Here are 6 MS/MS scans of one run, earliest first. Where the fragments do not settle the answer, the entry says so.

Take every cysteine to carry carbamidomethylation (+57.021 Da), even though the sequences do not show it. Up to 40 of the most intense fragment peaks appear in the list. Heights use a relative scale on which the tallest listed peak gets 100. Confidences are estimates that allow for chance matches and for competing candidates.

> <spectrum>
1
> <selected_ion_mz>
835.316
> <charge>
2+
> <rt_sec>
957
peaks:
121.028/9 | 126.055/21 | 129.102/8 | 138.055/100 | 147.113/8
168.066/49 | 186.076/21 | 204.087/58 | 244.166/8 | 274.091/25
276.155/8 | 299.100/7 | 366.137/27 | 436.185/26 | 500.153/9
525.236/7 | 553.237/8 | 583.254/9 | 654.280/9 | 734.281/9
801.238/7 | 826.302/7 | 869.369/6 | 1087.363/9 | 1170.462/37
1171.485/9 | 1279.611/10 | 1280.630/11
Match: SDCHGEDSQAFCEK
Chance of being right: 99%
Assignments:
129.102,y1-H2O+
147.113,y1+
276.155,y2+
436.185,y3+
500.153,b4+
583.254,y4+
654.280,y5+
734.281,y12++
801.238,b7+
826.302,p-H2O++
869.369,y7+
1087.363,b10+
1170.462,y10+

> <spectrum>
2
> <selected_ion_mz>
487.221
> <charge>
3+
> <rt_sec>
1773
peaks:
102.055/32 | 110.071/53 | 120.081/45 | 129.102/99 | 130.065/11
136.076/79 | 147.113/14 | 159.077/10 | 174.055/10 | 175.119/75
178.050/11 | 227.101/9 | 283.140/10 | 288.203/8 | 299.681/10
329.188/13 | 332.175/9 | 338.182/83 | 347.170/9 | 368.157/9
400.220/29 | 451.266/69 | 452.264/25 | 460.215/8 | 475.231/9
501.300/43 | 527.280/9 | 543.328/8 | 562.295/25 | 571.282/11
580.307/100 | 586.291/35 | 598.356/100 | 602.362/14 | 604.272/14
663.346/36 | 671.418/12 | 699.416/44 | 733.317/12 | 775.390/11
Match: KW(+31.99)QEEM(+15.99)ELYR
Chance of being right: 90%
Assignments:
102.055,E immonium
136.076,Y immonium
175.119,y1+
338.182,y2+
347.170,b2+
451.266,y3+
475.231,b3+
562.295,y4-H2O+
580.307,y4+
604.272,b4+
663.346,y5-CH4SO+
733.317,b5+

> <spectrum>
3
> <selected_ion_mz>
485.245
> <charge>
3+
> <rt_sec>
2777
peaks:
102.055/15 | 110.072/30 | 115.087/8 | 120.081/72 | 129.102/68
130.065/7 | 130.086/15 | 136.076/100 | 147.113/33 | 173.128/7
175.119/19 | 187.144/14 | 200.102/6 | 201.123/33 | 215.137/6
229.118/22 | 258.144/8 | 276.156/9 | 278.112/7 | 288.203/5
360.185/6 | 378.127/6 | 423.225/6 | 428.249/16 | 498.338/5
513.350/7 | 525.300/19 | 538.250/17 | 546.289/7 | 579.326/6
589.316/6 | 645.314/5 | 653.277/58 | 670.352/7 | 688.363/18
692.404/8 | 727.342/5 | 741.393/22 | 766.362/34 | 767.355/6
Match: AKVQ(+0.98)PYLDDFQ(+0.98)K
Chance of being right: 70%
Lower-ranked matches: something else (confidence 30%)
Assignments:
120.081,F immonium
129.102,y1-H2O+
130.086,y1-NH3+
136.076,Y immonium
147.113,y1+
201.123,internal VQ(+0.98)-CO
229.118,internal VQ(+0.98)
258.144,y2-H2O+
276.156,y2+
378.127,internal DDF
423.225,y3+
428.249,b4+
525.300,b5+
538.250,y4+
645.314,b11-H2O++
653.277,y5+
670.352,b6-H2O+
688.363,b6+
766.362,y6+

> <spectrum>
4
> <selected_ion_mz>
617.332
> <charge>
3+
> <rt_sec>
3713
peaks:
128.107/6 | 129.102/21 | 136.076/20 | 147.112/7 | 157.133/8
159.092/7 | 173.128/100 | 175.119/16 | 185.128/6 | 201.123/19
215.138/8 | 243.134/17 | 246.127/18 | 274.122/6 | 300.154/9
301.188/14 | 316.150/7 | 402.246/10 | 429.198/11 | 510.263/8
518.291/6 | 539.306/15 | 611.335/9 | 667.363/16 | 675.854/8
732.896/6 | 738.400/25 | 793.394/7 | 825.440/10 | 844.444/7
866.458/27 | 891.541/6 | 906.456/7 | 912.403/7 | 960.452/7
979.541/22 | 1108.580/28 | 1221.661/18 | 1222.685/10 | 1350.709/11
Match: TVN(+0.98)ALEIELQAQHNLR
Chance of being right: 95%
Assignments:
157.133,internal AL-CO
173.128,a2+
175.119,y1+
185.128,internal AL
201.123,b2+
215.138,internal LE-CO
243.134,internal LE
300.154,internal N(+0.98)AL
316.150,b3+
402.246,y3+
429.198,internal N(+0.98)ALE
539.306,y4+
611.335,y10++
667.363,y5+
675.854,y11++
738.400,y6+
825.440,y14++
866.458,y7+
979.541,y8+
1108.580,y9+
1221.661,y10+
1350.709,y11+

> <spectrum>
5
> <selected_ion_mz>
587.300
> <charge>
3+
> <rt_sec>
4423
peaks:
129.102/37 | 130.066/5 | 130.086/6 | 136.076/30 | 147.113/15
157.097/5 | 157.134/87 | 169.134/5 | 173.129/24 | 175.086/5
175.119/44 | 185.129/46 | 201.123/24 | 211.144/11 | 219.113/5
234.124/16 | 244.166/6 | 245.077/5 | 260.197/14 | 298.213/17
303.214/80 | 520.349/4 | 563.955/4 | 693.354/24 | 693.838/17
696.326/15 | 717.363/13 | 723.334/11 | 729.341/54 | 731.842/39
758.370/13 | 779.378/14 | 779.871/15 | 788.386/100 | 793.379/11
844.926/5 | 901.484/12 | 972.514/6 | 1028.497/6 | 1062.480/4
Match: unassigned

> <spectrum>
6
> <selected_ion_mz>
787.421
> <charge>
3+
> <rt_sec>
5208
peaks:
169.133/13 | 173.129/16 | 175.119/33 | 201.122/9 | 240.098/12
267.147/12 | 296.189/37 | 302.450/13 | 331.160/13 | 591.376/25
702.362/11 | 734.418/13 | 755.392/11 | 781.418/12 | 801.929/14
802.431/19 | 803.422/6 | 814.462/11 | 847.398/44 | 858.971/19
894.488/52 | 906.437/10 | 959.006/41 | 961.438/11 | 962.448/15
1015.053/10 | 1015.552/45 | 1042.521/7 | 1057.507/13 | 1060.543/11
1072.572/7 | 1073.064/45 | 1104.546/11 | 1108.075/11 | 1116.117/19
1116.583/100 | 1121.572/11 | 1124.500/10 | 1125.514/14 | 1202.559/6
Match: KSDLEANVEALIQ(+0.98)EIDFLRR
Chance of being right: 80%
Lower-ranked matches: something else (confidence 20%)
Assignments:
175.119,y1+
296.189,y4++
331.160,b3+
591.376,y4+
781.418,p-H2O+++
858.971,y14++
894.488,y15++
959.006,y16++
1015.552,y17++
1057.507,b10+
1060.543,y8-NH3+
1073.064,y18++
1108.075,y19-NH3++
1116.583,y19++

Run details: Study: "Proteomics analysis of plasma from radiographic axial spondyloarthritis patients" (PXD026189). The origin of the sample is Homo sapiens. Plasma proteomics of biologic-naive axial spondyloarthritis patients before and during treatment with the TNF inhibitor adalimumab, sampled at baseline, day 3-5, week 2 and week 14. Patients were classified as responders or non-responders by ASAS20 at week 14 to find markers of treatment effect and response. Conditions of this sample: material: depleted plasma; treatment: adalimumab; clinical group: axial spondyloarthritis, non-responder. Proteins were proteolysed with trypsin. Analysis was carried out on Q Exactive HF.